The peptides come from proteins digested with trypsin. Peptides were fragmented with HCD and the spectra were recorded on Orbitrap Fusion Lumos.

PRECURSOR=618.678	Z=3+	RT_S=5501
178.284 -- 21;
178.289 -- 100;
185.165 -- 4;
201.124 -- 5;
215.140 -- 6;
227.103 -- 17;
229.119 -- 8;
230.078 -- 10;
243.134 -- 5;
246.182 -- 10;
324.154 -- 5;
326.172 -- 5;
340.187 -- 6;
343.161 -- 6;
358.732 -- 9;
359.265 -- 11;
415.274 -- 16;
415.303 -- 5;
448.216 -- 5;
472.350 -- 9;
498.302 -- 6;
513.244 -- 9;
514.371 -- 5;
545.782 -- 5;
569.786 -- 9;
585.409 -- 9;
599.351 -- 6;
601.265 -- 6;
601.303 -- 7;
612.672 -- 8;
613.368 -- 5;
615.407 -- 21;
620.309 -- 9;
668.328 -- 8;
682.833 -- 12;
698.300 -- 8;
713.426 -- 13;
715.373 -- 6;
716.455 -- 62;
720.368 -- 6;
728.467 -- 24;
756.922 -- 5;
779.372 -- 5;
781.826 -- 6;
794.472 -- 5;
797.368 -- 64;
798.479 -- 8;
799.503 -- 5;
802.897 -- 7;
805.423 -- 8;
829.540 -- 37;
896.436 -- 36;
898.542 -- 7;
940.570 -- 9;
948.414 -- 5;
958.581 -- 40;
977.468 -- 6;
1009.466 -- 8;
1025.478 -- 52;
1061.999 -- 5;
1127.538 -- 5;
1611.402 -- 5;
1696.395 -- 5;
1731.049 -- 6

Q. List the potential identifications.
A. VPDIGADEVEITE(+14.02)ILVK (good)

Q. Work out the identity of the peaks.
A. 246.182 (y2), 359.265 (y3), 472.350 (y4), 615.407 (y5), 716.455 (y6), 358.732 (y6^2), 829.540 (y7), 415.274 (y7^2), 958.581 (y8), 668.328 (b7), 797.368 (b8), 896.436 (b9), 1025.478 (b10), 940.570 (y8-H2O), 612.672 (prec-H2O^3), 201.124 (internal DI-CO), 215.140 (internal IT), 229.119 (internal DI), 243.134 (internal EI), 326.172 (internal PDI)

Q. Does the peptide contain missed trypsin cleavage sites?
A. Missed sites: 0.

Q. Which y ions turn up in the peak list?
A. y2, y3, y4, y5, y6, y7 and y8.